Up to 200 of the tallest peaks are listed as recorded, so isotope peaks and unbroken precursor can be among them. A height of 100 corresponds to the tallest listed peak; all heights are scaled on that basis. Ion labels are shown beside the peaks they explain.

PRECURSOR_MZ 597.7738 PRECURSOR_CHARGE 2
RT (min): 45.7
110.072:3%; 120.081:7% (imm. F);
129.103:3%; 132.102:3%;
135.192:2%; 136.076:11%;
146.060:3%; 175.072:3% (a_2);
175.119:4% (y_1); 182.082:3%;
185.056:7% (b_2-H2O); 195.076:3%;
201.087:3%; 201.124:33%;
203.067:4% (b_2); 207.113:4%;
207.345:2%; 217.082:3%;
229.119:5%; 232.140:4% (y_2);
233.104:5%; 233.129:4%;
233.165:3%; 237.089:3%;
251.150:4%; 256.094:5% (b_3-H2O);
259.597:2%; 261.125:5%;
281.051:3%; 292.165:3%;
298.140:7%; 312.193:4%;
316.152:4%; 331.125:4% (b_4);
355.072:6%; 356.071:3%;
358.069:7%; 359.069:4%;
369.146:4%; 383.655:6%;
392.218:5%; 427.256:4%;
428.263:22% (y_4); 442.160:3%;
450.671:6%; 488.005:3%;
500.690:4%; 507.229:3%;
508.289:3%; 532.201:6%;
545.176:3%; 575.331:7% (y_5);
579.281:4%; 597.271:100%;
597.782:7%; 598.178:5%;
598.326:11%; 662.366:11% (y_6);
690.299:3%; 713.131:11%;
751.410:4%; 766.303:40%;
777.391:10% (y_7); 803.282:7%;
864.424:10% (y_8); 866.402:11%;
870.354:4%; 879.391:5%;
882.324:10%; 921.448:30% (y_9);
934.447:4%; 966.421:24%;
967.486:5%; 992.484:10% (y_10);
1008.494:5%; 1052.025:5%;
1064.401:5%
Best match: DSAGSDSFPVGR
Posterior probability: 0.99
Molecular formula: C49H75N15O20 | Calculated monoisotopic mass: 1193.5313 Da | Bond coverage: 9 of 11 | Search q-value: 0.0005 | Protein's organism: Homo sapiens | Neutral mass: 1193.533 Da | Residues the ladder does not order: D1-S2, P9-V10

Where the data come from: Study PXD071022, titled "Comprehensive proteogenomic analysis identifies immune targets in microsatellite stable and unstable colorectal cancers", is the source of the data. This sample is of Homo sapiens origin. Experimental condition: material: primary tumor tissue (colon); clinical group: colorectal adenocarcinoma; extract: HLA class I peptides (W6/32 immunoprecipitation). Note that the peptides were measured with no protease digestion. Acquired on Orbitrap Ascend.